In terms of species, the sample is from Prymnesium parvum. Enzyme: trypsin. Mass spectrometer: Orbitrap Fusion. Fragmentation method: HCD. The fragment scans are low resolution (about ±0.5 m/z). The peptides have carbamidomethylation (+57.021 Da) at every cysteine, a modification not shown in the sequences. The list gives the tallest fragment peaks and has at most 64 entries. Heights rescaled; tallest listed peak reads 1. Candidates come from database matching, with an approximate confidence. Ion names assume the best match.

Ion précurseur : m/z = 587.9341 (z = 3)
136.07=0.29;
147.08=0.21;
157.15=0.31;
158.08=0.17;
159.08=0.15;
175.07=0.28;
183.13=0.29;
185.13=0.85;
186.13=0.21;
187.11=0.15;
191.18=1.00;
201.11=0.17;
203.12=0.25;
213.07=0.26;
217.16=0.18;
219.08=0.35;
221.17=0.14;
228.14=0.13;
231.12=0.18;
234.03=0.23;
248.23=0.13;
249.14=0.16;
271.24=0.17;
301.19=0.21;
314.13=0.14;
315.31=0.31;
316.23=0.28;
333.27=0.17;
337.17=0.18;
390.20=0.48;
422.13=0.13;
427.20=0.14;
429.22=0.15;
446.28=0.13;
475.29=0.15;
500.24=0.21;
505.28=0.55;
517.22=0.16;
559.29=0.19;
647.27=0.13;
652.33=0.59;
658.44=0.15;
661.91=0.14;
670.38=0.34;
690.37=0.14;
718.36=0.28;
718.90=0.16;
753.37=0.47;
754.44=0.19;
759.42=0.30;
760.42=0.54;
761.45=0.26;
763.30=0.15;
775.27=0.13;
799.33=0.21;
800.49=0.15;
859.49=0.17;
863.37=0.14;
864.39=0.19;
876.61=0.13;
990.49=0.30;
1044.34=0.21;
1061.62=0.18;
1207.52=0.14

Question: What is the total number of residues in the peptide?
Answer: Peptide length = 14 residues.

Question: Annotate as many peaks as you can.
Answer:
- 191.18: a2
- 652.33: y5
- 505.28: y4
- 390.20: y3
- 753.37: y6
- 219.08: b2
- 157.15: y1-H2O
- 136.07: Imm-Y
- 718.36: b6
- 175.07: y1
- 1044.34: y8
- 864.39: y7-NH3 or b7-NH3
- 754.44: y6 M+1
- 201.11: b2-H2O
- 690.37: a6
- 863.37: b7-H2O or y7-H2O
- 1207.52: y9

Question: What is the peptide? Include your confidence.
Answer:
* AFAQHYYQTFDTNR: almost certain

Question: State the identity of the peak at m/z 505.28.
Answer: m/z 505.28 = y4; the last 4 residues (DTNR), charge 1+.

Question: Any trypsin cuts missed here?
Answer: No missed sites.

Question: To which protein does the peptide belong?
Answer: Nuclear transport factor 2 (AB1Y20_000913, A0AB34K9D5), residues 14 to 27.

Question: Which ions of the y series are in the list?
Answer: y1, y3, y4, y5, y6, y8 and y9.